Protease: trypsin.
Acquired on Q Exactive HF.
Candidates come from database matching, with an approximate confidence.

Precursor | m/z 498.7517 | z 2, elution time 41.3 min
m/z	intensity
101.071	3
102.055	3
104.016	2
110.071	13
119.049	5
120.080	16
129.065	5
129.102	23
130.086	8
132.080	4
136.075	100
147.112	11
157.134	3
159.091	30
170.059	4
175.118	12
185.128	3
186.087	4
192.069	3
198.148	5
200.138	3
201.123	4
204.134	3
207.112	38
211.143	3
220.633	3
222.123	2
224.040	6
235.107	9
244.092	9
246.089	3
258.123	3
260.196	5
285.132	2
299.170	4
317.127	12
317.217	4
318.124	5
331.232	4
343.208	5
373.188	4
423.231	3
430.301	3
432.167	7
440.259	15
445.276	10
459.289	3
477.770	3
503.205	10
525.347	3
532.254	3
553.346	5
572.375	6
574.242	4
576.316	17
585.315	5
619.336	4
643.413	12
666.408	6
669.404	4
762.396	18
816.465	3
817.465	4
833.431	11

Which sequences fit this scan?
* YAWMNAIK (secure, 99%)

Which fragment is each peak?
y_1 (147.112) | y_2 (260.196) | y_3 (331.232) | y_4 (445.276) | y_5 (576.316) | y_6 (762.396) | y_7 (833.431) | b_2 (235.107) | y_1-H2O (129.102) | y_1-NH3 (130.086) | y_6-NH3++ (373.188) | a_2 (207.112) | internal AI-CO (157.134) | internal AI (185.128) | internal NA (186.087) | internal MN (246.089) | internal AW (258.123) | internal NAI (299.170) | internal MNA (317.127) | internal WM (318.124) | internal WMN (432.167) | internal AWMN (503.205) | Imm-Y (136.075) | Imm-W (159.091)

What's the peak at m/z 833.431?
The signal at m/z 833.431 corresponds to y_7, namely the last 7 residues (AWMNAIK), charge 1+.

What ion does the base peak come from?
The signal at m/z 136.075 corresponds to Imm-Y, namely the immonium ion of tyrosine.

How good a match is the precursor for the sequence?
Calculated m/z 498.7522 implies an error of -1.0 ppm.

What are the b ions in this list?
b2.